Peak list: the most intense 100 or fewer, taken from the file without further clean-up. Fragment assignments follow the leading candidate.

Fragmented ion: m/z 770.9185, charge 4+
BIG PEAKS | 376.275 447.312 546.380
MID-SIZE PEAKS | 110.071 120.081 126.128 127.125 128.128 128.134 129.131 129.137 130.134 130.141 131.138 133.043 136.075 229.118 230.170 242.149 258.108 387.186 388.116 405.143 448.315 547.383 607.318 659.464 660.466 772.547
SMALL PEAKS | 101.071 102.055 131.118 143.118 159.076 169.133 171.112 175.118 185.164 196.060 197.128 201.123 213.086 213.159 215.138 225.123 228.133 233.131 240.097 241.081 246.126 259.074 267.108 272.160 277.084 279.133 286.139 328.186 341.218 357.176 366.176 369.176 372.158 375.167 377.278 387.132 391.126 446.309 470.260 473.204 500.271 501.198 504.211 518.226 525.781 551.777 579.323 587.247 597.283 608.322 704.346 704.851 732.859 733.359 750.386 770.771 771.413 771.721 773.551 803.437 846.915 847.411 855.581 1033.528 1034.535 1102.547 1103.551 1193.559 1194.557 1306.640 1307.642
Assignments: 376.275 [y1 +K(tmt)]; 447.312 [y2 +A]; 546.380 [y3 +V]; 659.464 [y4 +L]; 772.547 [y5 +I]; 242.149 [b2 +LQ]; 341.218 [b3 +V]; 470.260 [b4 +E]; 607.318 [b5 +H]; 803.437 [b7 +PV]; 1033.528 [b9 +TE]; 1193.559 [b10 +C(cam)]; 597.283 [b10 2+]; 1306.640 [b11 +I]; 704.346 [b12 2+ +T]; 732.859 [b13 2+ +G]; 846.915 [b15 2+ +LD]; 855.581 [y6-CH4SO]; 225.123 [b2-NH3]; 579.323 [a5]; 143.118 [GL-CO internal]; 159.076 [TG internal]; 169.133 [PV-CO internal]; 171.112 [GL internal]; 185.164 [LV-CO internal]; 197.128 [PV internal]; 201.123 [VT internal]; 213.159 [LV internal]; 215.138 [IT internal]; 228.133 [QV internal]; 229.118 [VE internal]; 240.097 [QE-H2O internal]; 258.108 [QE internal]; 259.074 [EM(ox)-H2O internal]; 267.108 [EH internal]; 272.160 [ITG internal]; 277.084 [EM(ox) internal]; 286.139 [GLD internal]; 328.186 [DLV internal]; 357.176 [QVE internal]; 366.176 [VEH internal]; 375.167 [C(cam)IT internal]; 387.132 [QEM(ox)-H2O internal]; 387.186 [TGLD internal]; 391.126 [TEC(cam) internal]; 405.143 [QEM(ox) internal]; 504.211 [TEC(cam)I internal]; 518.226 [QEM(ox)I internal]; 587.247 [PVTEC(cam) internal]; 101.071 [Q immonium]; 102.055 [E immonium]; 110.071 [H immonium]; 133.043 [C(cam) immonium]; 230.170 [cleaved tag]; 126.128 [tag reporter]; 127.125 [tag reporter]; 128.128 [tag reporter]; 128.134 [tag reporter]; 129.131 [tag reporter]; 129.137 [tag reporter]; 130.134 [tag reporter]; 130.141 [tag reporter]; 131.138 [tag reporter]; 377.278 [y1 isotope]; 448.315 [y2 isotope]; 547.383 [y3 isotope]; 608.322 [b5 isotope]; 660.466 [y4 isotope]; 704.851 [b12 2+ isotope]; 733.359 [b13 2+ isotope]; 773.551 [y5 isotope]; 847.411 [b15 2+ isotope]; 1034.535 [b9 isotope]; 1194.557 [b10 isotope]; 1307.642 [b11 isotope]
Match: LQVEHPVTEC(cam)ITGLDLVQEM(ox)ILVAK(tmt) [0.99]
Mods: carbamidomethylation on C10, oxidation on M20 and a TMT 6/10/11-plex tag on K25
Formula: C133[13C]4H231N32[15N]O42S2
Precursor error: -1.7 ppm
Cleavages seen: 16 of 24
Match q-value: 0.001
Protein: Propionyl-CoA carboxylase alpha chain, mitochondrial (Pcca, Q91ZA3)
Organism: Mus musculus
Observed mass: 3079.645 Da
Order not fixed by the main ion series: L1-Q2, P6-V7, T8-E9, L14-D15, L16-M20

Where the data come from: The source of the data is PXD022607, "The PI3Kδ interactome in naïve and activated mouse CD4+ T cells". The sample was sourced from Mus musculus. Cleaved with trypsin. Instrument and fragmentation method: Q Exactive Plus, HCD.